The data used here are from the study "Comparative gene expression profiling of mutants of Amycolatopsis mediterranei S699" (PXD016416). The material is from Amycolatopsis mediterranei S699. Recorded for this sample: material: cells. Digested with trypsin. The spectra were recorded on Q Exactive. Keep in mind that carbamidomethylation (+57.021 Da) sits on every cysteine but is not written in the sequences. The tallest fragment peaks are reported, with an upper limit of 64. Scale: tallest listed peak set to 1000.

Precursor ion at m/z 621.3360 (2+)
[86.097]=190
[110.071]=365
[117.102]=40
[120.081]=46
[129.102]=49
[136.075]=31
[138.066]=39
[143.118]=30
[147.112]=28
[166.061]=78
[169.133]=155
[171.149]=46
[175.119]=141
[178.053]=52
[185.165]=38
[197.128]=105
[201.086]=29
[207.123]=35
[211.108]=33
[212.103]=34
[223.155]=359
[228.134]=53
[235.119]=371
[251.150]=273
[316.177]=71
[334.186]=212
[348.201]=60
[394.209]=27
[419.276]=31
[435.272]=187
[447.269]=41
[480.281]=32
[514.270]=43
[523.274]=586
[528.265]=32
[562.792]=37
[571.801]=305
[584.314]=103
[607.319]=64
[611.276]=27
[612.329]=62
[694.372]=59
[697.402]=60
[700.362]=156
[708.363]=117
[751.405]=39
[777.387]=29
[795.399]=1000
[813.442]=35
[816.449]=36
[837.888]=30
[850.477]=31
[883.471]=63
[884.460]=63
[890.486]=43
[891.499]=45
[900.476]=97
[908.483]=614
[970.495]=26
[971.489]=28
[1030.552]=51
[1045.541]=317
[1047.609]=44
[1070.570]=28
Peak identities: 795.399 -> y7 | 908.483 -> y8 | 523.274 -> y9 2+ | 235.119 -> int(PH) | 110.071 -> imm. H | 223.155 -> int(HI-CO) | 1045.541 -> y9 | 571.801 -> y10 2+ | 251.150 -> int(HI) | 334.186 -> b3 | 86.097 -> imm. L/I | 435.272 -> y3 | 169.133 -> a2 | 175.119 -> y1 | 708.363 -> y6 | 197.128 -> b2 | 316.177 -> b3-H2O | 607.319 -> y5 | 612.329 -> p-H2O 2+ | 348.201 -> int(PHI) | 120.081 -> imm. F | 514.270 -> y9-H2O 2+ | 447.269 -> b4 | 562.792 -> y10-H2O 2+ | 207.123 -> int(PH-CO) | 419.276 -> a4 | 777.387 -> y7-H2O
Proposed sequence: VPHISTGDLFR - 99%
PTMs: none
Elemental formula: C56H88N16O16
Precursor error: +0.8 ppm
Backbone bonds with an ion: 8 of 10
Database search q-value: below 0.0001
Measured neutral mass: 1240.657 Da
Stretches of unproven order: G7-D8, L9-F10
Another precursor seems to contribute: RVQAELADSPVVDYAVK, 3+, precursor 620.67. Ions: 147.112 -> y1 | 480.281 -> y4 | 584.314 -> b5 | 694.372 -> y6 | 697.402 -> b6 | 970.495 -> b9